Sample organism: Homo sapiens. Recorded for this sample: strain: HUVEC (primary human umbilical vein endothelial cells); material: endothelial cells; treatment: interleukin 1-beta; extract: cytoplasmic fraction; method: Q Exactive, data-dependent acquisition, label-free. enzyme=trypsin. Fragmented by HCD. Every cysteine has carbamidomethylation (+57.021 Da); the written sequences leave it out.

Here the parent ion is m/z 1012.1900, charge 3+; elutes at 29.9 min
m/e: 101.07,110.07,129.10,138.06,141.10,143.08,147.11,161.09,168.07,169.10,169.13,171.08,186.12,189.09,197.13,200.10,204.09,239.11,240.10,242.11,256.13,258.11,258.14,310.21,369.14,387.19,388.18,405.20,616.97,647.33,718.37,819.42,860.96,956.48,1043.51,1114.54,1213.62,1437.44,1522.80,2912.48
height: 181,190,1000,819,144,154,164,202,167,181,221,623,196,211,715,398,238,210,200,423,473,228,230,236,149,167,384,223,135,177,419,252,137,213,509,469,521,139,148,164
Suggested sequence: STAQQELDGKPASPTPVIVASHTANKEEK as its M+1 isotope (confidence 90%)
Chemical formula: C129H213N37O47 | Matched intensity: 84% | Taxon: Homo sapiens
Identified fragments: 101.07 immonium Q, 110.07 immonium H, 129.10 y1-18, 141.10 int PA-28, 147.11 y1, 161.09 a2, 169.10 int PA, 169.13 int PV-28, 171.08 b2-18, 186.12 int GK, 189.09 b2, 197.13 int PV, 200.10 int AQ, 239.11 int HT, 240.10 int QE-18, 242.11 b3-18, 256.13 int PAS, 258.11 int QE, 258.14 y2-18, 310.21 int PVI, 387.19 y3-18, 388.18 b4, 405.20 y3, 647.33 y5, 718.37 y6, 819.42 y7, 860.96 y16(2+), 956.48 y8, 1043.51 y9, 1114.54 y10, 1213.62 y11, 1522.80 y14